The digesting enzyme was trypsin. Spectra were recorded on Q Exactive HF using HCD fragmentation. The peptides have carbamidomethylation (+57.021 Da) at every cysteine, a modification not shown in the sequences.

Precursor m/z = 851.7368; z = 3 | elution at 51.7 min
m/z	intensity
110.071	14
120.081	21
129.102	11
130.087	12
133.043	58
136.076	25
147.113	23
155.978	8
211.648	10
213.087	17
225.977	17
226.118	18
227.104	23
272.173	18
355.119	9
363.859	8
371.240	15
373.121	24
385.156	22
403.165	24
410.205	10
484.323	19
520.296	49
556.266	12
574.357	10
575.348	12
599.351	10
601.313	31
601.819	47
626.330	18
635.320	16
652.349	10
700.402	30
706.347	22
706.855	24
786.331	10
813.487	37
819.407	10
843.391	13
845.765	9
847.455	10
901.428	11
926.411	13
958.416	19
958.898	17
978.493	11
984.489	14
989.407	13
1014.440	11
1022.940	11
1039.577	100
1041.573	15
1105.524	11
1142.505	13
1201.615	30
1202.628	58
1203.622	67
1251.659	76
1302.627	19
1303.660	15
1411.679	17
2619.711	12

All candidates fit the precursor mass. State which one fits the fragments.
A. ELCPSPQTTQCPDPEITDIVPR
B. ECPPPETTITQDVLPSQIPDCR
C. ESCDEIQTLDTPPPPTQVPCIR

(A)
Totals of matched b and y ions: 15 for A, 0 for B and 0 for C.

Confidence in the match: 99%
What each peak is: 133.04 (imm. C(cam)), 272.17 (y2), 371.24 (y3), 373.12 (internal CPD), 385.16 (b3-H2O), 403.17 (b3), 410.21 (internal PSPQ), 484.32 (y4), 520.30 (y9++), 599.35 (y5), 626.33 (y11++), 700.40 (y6), 706.35 (y12++), 706.86 (y12++ iso1), 813.49 (y7), 1014.44 (b9), 1039.58 (y9), 1142.51 (b10), 1251.66 (y11), 1411.68 (y12)